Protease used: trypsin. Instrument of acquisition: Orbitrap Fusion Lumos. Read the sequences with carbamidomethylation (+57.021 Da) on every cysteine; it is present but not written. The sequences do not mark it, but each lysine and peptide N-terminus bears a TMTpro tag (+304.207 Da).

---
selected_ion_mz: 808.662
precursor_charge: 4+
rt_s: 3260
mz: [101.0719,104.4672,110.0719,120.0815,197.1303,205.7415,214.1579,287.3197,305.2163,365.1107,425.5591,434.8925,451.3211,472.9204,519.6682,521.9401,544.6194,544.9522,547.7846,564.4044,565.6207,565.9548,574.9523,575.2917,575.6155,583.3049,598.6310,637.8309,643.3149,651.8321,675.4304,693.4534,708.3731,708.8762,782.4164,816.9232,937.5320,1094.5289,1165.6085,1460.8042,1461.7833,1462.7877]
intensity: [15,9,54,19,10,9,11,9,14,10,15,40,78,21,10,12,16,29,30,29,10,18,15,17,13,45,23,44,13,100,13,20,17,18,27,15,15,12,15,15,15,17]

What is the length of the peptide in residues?
Length: 21 residues.

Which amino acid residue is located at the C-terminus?
Lysine, written K.

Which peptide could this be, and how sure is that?
RFQQDDAHIFCAMEQIEDEIK (confidence 99%)

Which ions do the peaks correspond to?
101.0719 (imm(Q)); 110.0719 (imm(H)); 120.0815 (imm(F)); 305.2163 (intact tag); 434.8925 (b8^3); 451.3211 (y1); 547.7846 (b6^2); 564.4044 (y2); 574.9523 (b11^3); 575.2917 (b11^3 M+1); 583.3049 (b7^2); 598.6310 (b12^3); 643.3149 (b8-NH3^2); 651.8321 (b8^2); 675.4304 (y3-H2O); 693.4534 (y3); 708.3731 (b9^2); 708.8762 (b9^2 M+1); 937.5320 (y5); 1165.6085 (b7)